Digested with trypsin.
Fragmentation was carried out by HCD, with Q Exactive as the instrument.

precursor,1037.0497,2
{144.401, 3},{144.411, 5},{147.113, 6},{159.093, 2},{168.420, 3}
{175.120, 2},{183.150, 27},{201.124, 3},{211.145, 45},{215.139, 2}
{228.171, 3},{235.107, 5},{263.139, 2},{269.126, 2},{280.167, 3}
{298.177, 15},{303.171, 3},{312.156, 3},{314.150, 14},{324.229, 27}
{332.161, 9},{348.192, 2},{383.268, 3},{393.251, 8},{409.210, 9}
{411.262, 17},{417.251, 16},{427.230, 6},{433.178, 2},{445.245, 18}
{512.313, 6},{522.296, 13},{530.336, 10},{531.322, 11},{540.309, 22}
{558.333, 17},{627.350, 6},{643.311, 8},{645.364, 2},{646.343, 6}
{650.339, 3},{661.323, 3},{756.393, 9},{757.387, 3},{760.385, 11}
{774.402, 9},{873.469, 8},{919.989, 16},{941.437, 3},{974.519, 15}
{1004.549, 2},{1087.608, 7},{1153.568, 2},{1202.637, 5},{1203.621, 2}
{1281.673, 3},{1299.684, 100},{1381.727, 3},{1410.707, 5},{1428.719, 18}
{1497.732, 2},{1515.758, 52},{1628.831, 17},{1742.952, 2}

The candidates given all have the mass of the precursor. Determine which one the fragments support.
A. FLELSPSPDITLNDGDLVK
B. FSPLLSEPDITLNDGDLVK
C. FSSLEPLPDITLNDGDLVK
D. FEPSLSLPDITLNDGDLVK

Chosen: B (FSPLLSEPDITLNDGDLVK). Tally of matched b and y ions: 11 for A, 20 for B, 14 for C and 12 for D.

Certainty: 0.99
Peaks accounted for: 147.113 = y(1); 531.322 = y(5); 646.343 = y(6); 760.385 = y(7); 873.469 = y(8); 974.519 = y(9); 1087.608 = y(10); 1202.637 = y(11); 1299.684 = y(12); 650.339 = y(12)^2; 1428.719 = y(13); 1515.758 = y(14); 1628.831 = y(15); 919.989 = y(17)^2; 235.107 = b(2); 332.161 = b(3); 445.245 = b(4); 558.333 = b(5); 645.364 = b(6); 774.402 = b(7); 228.171 = y(2)-H2O; 1281.673 = y(12)-H2O; 1497.732 = y(14)-H2O; 314.150 = b(3)-H2O; 427.230 = b(4)-H2O; 540.309 = b(5)-H2O; 627.350 = b(6)-H2O; 756.393 = b(7)-H2O; 1410.707 = b(13)-NH3; 417.251 = a(4); 530.336 = a(5); 183.150 = int PL-CO; 201.124 = int LS; 211.145 = int PL; 215.139 = int IT; 280.167 = int SPL-H2O; 298.177 = int SPL; 324.229 = int PLL; 411.262 = int SPLL